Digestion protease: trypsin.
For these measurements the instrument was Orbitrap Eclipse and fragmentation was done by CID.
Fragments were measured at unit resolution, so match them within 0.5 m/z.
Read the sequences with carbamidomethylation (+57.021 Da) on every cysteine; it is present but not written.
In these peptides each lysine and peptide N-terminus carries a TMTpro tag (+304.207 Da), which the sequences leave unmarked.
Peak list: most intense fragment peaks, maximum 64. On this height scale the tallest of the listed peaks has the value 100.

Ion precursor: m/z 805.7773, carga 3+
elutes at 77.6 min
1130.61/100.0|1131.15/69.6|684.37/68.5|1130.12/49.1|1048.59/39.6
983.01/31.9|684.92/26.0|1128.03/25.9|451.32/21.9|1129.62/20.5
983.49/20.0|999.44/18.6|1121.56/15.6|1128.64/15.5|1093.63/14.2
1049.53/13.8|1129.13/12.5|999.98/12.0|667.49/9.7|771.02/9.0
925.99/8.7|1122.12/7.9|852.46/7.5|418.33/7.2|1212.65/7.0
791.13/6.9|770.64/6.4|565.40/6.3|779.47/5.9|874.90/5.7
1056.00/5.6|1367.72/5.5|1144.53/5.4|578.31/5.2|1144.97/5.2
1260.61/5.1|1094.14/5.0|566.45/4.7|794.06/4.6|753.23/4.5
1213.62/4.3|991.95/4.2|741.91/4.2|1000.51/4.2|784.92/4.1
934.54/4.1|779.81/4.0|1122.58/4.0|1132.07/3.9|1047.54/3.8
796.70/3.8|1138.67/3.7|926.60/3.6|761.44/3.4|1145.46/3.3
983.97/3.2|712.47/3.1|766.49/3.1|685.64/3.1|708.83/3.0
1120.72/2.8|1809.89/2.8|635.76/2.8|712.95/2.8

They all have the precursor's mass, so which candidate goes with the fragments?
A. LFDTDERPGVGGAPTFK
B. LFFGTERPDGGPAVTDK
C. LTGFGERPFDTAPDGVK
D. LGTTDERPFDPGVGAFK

B - LFFGTERPDGGPAVTDK. Matches among the b and y ions: 7 for A, 21 for B, 6 for C and 5 for D.

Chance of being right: 0.99
Fragment assignments: b1 418.33, y1 451.32, b2 565.40, b7^2 578.31, y3 667.49, b9^2 or a3 684.37, y11^2 708.83, b3 712.47, b10^2 712.95, y4 766.49, b14^2 874.90, y15^2 or b15^2 925.99, y6 934.54, b16^2 983.01, y16^2 999.98, y8 1048.59, y8 13C 1049.53, b7-NH3 1138.67, y10 1260.61, b9 1367.72